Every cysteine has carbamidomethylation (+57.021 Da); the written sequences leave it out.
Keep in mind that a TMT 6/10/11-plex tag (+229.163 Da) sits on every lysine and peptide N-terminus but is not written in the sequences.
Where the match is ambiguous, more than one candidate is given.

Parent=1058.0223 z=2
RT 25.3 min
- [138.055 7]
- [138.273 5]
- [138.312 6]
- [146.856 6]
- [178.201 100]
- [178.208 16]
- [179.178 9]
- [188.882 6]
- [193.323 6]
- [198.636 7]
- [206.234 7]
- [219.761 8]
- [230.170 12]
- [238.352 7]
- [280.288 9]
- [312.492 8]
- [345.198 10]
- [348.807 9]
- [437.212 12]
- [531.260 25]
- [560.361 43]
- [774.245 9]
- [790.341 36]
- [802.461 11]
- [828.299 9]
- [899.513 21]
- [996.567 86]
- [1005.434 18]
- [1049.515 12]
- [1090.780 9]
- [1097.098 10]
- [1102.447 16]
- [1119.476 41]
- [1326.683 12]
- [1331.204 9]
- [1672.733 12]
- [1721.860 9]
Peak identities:
| m/z | ion |
|---|---|
| 560.361 | y3 |
| 802.461 | y5 |
| 899.513 | y6 |
| 996.567 | y7 |
| 345.198 | b1 |
| 531.260 | b3 |
| 790.341 | b6 |
| 1005.434 | b8 |
| 1119.476 | b9 |
| 1102.447 | b9-NH3 |
| 1049.515 | prec-NH3 2+ |
| 437.212 | int(QNPP) |
| 230.170 | tag ion |
First choice: DADSGDSQNPPNQPSK 0.99
PTMs: only the fixed ones
Elemental formula: C81[13C]8H141N23[15N]2O34
Precursor error: +0.9 ppm
Bonds covered: 8 of 15
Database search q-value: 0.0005
Residues the ladder does not order: A2-D3, S4-D6, S7-Q8, N12-Q13, P14-K16

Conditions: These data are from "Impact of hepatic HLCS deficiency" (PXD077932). The sample material stems from Mus musculus. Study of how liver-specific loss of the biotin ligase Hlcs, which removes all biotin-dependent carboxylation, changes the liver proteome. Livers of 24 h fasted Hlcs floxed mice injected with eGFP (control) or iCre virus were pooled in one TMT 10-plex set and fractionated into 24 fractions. Sample conditions: run type: fraction series; material: liver; genotype: Hlcs floxed; time: 24 h fasted; tmt mix: eGFP-injected control and iCre-injected Hlcs liver knockout; fraction: 6. The proteins underwent trypsin digestion. Fragmentation was carried out by HCD, with Orbitrap Fusion Lumos as the instrument.